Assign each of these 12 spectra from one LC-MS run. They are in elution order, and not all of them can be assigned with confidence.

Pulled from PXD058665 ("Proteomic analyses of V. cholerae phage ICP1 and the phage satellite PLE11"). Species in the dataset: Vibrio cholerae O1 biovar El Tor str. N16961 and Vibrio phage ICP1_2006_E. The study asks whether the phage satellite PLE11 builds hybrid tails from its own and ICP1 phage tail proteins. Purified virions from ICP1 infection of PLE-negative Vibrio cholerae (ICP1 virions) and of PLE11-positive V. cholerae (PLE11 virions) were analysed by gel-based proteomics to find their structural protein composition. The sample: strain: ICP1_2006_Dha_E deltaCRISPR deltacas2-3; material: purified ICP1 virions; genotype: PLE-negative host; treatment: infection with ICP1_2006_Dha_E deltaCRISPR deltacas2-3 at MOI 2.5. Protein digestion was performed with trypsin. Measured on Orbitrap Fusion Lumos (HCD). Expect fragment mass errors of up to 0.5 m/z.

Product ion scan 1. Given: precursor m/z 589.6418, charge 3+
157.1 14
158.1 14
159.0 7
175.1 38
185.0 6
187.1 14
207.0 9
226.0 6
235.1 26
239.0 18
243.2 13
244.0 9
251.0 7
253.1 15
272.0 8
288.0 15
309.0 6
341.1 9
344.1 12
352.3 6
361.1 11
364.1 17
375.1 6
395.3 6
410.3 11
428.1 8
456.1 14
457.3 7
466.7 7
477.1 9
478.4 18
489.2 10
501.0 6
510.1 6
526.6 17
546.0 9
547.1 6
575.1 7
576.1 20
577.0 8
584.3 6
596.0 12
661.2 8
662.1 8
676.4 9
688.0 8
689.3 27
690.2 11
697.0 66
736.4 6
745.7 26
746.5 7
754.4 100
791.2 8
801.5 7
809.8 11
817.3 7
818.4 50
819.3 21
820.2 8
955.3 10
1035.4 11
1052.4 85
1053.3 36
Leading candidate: MKDALRPHELSQGQ[Deamidated]R
Est. probability: 90%
Bonds covered: 11 of 14
From protein: Uncharacterized protein ORF127 (ORF127, F1D1F0)
Observed mass: 1765.904 Da
Ions assigned: [(157.1, "y1-H2O+"), (175.1, "y1+"), (344.1, "y3-NH3+"), (361.1, "y3+"), (375.1, "b3+"), (428.1, "b4-H2O+"), (478.4, "y8++"), (489.2, "y4+"), (526.6, "y9++"), (546.0, "y14+++"), (576.1, "y5+"), (577.0, "y5+ M+1"), (661.2, "y11++"), (688.0, "y12-H2O++"), (689.3, "y6+"), (690.2, "y6+ M+1"), (697.0, "y12++"), (754.4, "y13++"), (818.4, "y7+ or y14++"), (955.3, "y8+"), (1052.4, "y9+"), (1053.3, "y9+ M+1")]

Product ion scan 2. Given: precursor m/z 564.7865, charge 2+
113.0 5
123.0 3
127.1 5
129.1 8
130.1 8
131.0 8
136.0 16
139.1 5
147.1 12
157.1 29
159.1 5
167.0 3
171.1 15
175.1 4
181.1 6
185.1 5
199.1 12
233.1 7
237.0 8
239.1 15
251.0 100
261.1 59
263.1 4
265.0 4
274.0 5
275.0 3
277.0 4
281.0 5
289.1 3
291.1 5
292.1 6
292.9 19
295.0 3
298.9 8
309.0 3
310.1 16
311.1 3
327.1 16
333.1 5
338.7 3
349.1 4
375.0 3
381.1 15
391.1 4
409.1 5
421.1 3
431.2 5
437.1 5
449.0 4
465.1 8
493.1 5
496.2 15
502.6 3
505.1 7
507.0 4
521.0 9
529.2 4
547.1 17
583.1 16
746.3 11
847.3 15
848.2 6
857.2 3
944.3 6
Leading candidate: AIPTYSN[Deamidated]AYK
Est. probability: 99%
Bonds covered: 8 of 9
From protein: Conserved structural protein (ORF84, F1D1A6)
Observed mass: 1127.558 Da
Ions assigned: [(129.1, "y1-H2O+"), (136.0, "imm. Y"), (147.1, "y1+"), (157.1, "a2+"), (167.0, "b2-H2O+"), (185.1, "b2+"), (310.1, "y2+"), (381.1, "y3+"), (496.2, "y4+"), (583.1, "y5+"), (746.3, "y6+"), (847.3, "y7+"), (848.2, "y7+ M+1"), (944.3, "y8+")]

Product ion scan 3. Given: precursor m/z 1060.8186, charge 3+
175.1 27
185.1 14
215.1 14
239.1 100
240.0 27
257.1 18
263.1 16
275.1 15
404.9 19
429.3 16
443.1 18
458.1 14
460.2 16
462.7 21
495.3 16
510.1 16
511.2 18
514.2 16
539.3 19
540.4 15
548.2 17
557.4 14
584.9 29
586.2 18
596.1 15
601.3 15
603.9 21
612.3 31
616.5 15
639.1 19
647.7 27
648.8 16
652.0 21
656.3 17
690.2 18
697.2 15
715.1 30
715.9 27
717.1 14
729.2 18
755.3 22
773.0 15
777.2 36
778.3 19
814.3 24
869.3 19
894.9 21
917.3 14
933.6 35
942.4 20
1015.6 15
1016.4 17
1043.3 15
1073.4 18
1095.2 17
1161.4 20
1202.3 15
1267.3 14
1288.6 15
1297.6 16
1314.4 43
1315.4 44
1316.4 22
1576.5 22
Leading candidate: QQM[Oxidation]TNLHAGDQAYMFLPSDTHSETGQGAK selected as M+1
Est. probability: 70%
Competing matches: QQMTNLHAGDQAYM[Oxidation]FLPSDTHSETGQGAK selected as M+1, 20%
From protein: Uncharacterized protein ORF127 (ORF127, F1D1F0)
Observed mass: 3179.434 Da (M+1 peak)
Ions assigned, assuming the first: [(239.1, "b2-H2O+"), (257.1, "b2+"), (275.1, "y3+"), (443.1, "y5-NH3+"), (460.2, "y5+"), (656.3, "b12++"), (690.2, "y7+"), (715.1, "b6-NH3+"), (777.2, "y8+"), (778.3, "y8+ M+1"), (869.3, "b7+"), (933.6, "b16++"), (1015.6, "y10+"), (1016.4, "b18-H2O++"), (1202.3, "b21++"), (1297.6, "y13-NH3+"), (1314.4, "y13+"), (1315.4, "y13+ M+1")]

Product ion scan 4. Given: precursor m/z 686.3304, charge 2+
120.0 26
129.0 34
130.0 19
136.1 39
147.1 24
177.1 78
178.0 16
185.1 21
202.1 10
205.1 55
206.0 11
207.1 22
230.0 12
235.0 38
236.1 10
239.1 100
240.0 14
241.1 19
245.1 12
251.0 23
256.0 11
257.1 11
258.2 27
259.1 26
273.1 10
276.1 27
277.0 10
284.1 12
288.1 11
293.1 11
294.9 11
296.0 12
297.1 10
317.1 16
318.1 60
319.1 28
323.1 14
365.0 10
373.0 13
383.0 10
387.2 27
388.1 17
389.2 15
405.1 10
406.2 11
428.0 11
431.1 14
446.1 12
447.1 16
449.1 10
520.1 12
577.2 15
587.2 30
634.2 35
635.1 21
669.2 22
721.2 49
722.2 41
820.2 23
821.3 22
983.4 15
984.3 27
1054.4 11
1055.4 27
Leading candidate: GFIAYVSGGDEQ[Deamidated]K
Est. probability: 98%
Bonds covered: 11 of 12
From protein: Putative baseplate component (ORF73, F1D195)
Observed mass: 1370.646 Da
Ions assigned: [(120.0, "imm. F"), (129.0, "y1-H2O+"), (136.1, "imm. Y"), (147.1, "y1+"), (177.1, "a2+"), (205.1, "b2+"), (258.2, "y2-H2O+"), (276.1, "y2+"), (318.1, "b3+"), (387.2, "y3-H2O+"), (389.2, "b4+"), (405.1, "y3+"), (520.1, "y4+"), (577.2, "y5+"), (634.2, "y6+"), (721.2, "y7+"), (820.2, "y8+"), (983.4, "y9+"), (1054.4, "y10+")]

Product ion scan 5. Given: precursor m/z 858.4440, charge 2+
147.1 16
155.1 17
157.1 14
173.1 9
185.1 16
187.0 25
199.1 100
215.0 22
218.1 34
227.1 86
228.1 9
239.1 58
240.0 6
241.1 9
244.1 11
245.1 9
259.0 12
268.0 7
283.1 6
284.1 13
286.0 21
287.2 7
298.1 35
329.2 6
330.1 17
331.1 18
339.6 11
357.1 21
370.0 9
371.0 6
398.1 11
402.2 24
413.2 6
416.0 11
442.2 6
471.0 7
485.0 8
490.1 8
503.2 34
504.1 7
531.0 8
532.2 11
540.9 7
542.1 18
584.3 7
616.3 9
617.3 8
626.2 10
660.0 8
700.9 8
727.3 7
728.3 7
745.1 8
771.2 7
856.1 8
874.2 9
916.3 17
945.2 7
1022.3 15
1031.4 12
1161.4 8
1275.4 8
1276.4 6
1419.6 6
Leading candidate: ILAEDE[Methyl]DGNEITALAK
Est. probability: 40%
Competing matches: ILAE[Methyl]DEDGNEITALAK, 40%
From protein: Putative major head protein (ORF122, F1D1E5)
Observed mass: 1714.873 Da
Ions assigned, assuming the first: [(147.1, "y1+"), (199.1, "a2+"), (218.1, "y2+"), (227.1, "b2+"), (298.1, "b3+"), (331.1, "y3+"), (402.2, "y4+"), (503.2, "y5+"), (504.1, "y5+ M+1"), (542.1, "b5+"), (616.3, "y6+"), (700.9, "y13-H2O++"), (727.3, "y7-H2O+"), (728.3, "y7-NH3+"), (916.3, "y9+"), (1031.4, "y10+")]

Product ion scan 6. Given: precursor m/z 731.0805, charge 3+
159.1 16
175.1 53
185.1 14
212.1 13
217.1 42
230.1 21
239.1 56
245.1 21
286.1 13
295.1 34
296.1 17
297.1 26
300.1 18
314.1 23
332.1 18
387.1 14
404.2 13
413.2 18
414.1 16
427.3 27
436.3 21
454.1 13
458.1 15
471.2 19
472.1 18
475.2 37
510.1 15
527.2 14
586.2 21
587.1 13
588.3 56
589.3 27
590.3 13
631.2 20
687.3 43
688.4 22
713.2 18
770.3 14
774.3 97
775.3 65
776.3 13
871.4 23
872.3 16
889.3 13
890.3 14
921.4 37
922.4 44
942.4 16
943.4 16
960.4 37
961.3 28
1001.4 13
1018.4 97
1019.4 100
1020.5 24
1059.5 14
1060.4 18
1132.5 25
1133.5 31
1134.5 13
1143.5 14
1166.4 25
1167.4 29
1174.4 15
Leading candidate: KTGAIN[Deamidated]TTTAVNPFSVLATKR
Est. probability: 95%
Bonds covered: 14 of 20
From protein: Putative major head protein (ORF122, F1D1E5)
Observed mass: 2190.220 Da
Ions assigned: [(175.1, "y1+"), (212.1, "b2-H2O+"), (230.1, "b2+"), (286.1, "y2-NH3+"), (295.1, "y5++"), (387.1, "y3-NH3+"), (404.2, "y3+"), (454.1, "b5-NH3+"), (458.1, "y4-NH3+"), (471.2, "b5+"), (475.2, "y4+"), (586.2, "b6+"), (588.3, "y5+"), (589.3, "y5+ M+1"), (687.3, "y6+"), (688.4, "y6+ M+1"), (770.3, "b8-H2O+"), (774.3, "y7+"), (871.4, "b9-H2O+"), (889.3, "b9+"), (921.4, "y8+"), (942.4, "b10-H2O+"), (960.4, "b10+"), (961.3, "b10+ M+1"), (1001.4, "y9-NH3+"), (1018.4, "y9+"), (1059.5, "b11+"), (1132.5, "y10+")]

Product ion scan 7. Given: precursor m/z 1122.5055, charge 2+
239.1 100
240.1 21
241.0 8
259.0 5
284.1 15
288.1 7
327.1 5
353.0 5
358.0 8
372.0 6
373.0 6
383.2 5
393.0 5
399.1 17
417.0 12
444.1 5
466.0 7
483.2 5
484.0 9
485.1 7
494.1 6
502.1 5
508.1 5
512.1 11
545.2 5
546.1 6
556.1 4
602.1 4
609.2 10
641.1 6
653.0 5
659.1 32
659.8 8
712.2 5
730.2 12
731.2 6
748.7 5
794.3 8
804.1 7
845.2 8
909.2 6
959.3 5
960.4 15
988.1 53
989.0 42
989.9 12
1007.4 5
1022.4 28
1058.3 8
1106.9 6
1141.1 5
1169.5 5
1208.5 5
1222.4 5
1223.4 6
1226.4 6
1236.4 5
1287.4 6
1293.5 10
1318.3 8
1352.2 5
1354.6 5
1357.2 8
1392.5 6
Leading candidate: EGDDIEEVATYIN[Deamidated]GQTDM[Oxidation]VK
Est. probability: 95%
Bonds covered: 8 of 19
From protein: Flagellin D (flaD, P0C6C6)
Observed mass: 2242.996 Da
Ions assigned: [(284.1, "b3-H2O+"), (393.0, "y3+"), (399.1, "b4-H2O+"), (417.0, "b4+"), (502.1, "a5+"), (508.1, "y4+"), (512.1, "b5-H2O+"), (609.2, "y5+"), (641.1, "b6-H2O+"), (659.1, "b6+"), (794.3, "y7+"), (909.2, "y8+"), (1022.4, "y9+"), (1222.4, "b11+")]

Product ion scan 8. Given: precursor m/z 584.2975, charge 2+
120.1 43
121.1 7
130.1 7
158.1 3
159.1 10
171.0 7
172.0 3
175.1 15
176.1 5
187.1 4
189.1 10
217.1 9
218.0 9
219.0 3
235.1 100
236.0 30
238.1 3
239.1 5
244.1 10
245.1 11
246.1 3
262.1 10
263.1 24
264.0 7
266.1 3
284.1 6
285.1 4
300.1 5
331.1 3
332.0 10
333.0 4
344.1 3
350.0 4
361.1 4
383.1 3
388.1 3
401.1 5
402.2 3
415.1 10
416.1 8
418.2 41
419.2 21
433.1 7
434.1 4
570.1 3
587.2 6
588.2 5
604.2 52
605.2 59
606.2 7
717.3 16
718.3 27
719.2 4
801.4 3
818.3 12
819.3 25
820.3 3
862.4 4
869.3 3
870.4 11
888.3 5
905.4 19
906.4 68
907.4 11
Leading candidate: N[Deamidated]FSTLWGVSR
Est. probability: 90%
Bonds covered: 8 of 9
From protein: Putative major head protein (ORF122, F1D1E5)
Observed mass: 1166.580 Da
Ions assigned: [(120.1, "imm. F"), (158.1, "y1-NH3+"), (159.1, "imm. W"), (175.1, "y1+"), (235.1, "a2+"), (244.1, "y2-H2O+"), (245.1, "b2-H2O+ or y2-NH3+"), (262.1, "y2+"), (263.1, "b2+"), (332.0, "b3-H2O+"), (344.1, "y3-NH3+"), (350.0, "b3+"), (361.1, "y3+"), (418.2, "y4+"), (433.1, "b4-H2O+"), (587.2, "y5-NH3+"), (604.2, "y5+"), (717.3, "y6+"), (801.4, "y7-NH3+"), (818.3, "y7+"), (905.4, "y8+"), (906.4, "b8+"), (907.4, "b8+ M+1")]

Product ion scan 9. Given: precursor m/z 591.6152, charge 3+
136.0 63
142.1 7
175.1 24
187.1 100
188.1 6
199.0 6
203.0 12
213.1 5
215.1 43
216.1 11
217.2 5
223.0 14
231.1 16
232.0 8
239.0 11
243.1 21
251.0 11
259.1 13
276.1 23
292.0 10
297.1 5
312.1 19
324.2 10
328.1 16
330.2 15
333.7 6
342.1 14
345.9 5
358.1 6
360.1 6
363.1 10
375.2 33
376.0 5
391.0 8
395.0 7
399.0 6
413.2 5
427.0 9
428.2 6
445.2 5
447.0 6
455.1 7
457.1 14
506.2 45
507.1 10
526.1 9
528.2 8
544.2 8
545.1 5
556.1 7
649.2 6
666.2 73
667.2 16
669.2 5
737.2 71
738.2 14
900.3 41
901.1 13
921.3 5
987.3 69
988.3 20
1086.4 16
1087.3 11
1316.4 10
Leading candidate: DVIESE[Methyl]VSYAC[Carbamidomethyl]MVTR
Est. probability: 85%
Bonds covered: 13 of 14
From protein: Putative major head protein (ORF122, F1D1E5)
Observed mass: 1771.824 Da
Ions assigned: [(136.0, "imm. Y"), (175.1, "y1+"), (187.1, "a2+"), (215.1, "b2+"), (259.1, "y2-NH3+"), (276.1, "y2+"), (328.1, "b3+"), (333.7, "y5++"), (358.1, "y3-NH3+"), (375.2, "y3+"), (376.0, "y3+ M+1"), (457.1, "b4+"), (506.2, "y4+"), (507.1, "y4+ M+1"), (526.1, "b5-H2O+"), (544.2, "b5+"), (649.2, "y5-NH3+"), (666.2, "y5+"), (667.2, "y5+ M+1"), (669.2, "b6-H2O+"), (737.2, "y6+"), (738.2, "y6+ M+1"), (900.3, "y7+"), (901.1, "y7+ M+1"), (987.3, "y8+"), (988.3, "y8+ M+1"), (1086.4, "y9+"), (1087.3, "y9+ M+1"), (1316.4, "y11+")]

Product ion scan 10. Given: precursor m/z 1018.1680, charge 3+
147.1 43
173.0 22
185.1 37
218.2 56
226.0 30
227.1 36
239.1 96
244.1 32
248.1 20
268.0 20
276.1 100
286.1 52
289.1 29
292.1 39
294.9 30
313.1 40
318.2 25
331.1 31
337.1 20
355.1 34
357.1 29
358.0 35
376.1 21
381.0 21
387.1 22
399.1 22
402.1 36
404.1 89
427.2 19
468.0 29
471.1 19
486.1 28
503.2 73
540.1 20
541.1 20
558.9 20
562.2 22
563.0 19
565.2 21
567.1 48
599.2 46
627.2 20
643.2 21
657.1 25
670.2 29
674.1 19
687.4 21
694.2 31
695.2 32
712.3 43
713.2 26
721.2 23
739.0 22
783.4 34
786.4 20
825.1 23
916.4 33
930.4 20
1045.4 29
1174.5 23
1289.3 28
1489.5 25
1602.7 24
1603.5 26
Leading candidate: DC[Carbamidomethyl]QYTALLEDKILAEDEDGNE[Methyl]ITALAK
Est. probability: 45%
Competing matches: DC[Carbamidomethyl]QYTALLEDKILAEDED[Methyl]GNEITALAK, 20%; DC[Carbamidomethyl]QYTALLEDKILAEDE[Methyl]DGNEITALAK, 15%
Observed mass: 3051.482 Da
Ions assigned, assuming the first: [(147.1, "y1+"), (218.2, "y2+"), (248.1, "a2+"), (276.1, "b2+"), (313.1, "y3-H2O+"), (331.1, "y3+"), (376.1, "a3+"), (387.1, "b3-NH3+"), (402.1, "y4+"), (404.1, "b3+"), (503.2, "y5+"), (567.1, "b4+"), (721.2, "b6-H2O+"), (739.0, "b6+"), (930.4, "y9+"), (1045.4, "y10+"), (1174.5, "y11+"), (1489.5, "y14+"), (1602.7, "y15+"), (1603.5, "y15+ M+1")]

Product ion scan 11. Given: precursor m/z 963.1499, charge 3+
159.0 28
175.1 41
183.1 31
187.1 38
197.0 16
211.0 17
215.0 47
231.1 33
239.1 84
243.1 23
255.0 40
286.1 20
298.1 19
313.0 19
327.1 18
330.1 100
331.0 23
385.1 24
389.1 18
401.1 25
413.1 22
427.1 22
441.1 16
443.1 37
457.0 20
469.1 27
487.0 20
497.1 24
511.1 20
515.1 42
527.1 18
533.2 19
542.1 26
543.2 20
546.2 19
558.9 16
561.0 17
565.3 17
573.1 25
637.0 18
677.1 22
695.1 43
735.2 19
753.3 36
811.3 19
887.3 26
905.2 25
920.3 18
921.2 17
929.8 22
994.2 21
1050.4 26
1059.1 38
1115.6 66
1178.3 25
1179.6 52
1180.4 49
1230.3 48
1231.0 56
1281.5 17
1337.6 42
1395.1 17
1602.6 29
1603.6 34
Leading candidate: VDDVTEIEQVRPLVDEEFIN[Deamidated]GWQR
Est. probability: 80%
Competing matches: VDDVTEIEQ[Deamidated]VRPLVDEEFINGWQR, 5%
From protein: Uncharacterized protein ORF71 (ORF71, F1D193)
Observed mass: 2886.428 Da
Ions assigned, assuming the first: [(159.0, "imm. W"), (175.1, "y1+"), (187.1, "a2+"), (197.0, "b2-H2O+"), (215.0, "b2+"), (286.1, "y2-NH3+"), (330.1, "b3+"), (546.2, "y4+"), (929.8, "y15++"), (994.2, "y16++"), (1050.4, "y8+"), (1179.6, "y19++ or y9+"), (1230.3, "y20++"), (1337.6, "y22++"), (1395.1, "y23++"), (1603.6, "y13+")]

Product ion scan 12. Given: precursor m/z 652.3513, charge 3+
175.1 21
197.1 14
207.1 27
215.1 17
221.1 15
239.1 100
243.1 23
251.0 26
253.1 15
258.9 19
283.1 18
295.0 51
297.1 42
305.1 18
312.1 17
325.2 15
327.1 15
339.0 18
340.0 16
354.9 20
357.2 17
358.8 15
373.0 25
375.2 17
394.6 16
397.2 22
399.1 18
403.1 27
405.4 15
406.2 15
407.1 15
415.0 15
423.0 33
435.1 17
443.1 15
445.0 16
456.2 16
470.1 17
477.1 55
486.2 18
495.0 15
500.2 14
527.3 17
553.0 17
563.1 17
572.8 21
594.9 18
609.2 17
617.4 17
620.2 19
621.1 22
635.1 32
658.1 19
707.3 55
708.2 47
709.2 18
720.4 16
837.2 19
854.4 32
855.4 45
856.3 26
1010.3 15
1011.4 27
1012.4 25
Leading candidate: SKNFLELLGVFSE[Methyl]SNTR
Est. probability: 40%
Observed mass: 1954.032 Da
Ions assigned: [(175.1, "y1+"), (239.1, "b4++ or y4++"), (312.1, "b3-H2O+"), (620.2, "y5+"), (707.3, "y6+"), (854.4, "y7+"), (1010.3, "y9+")]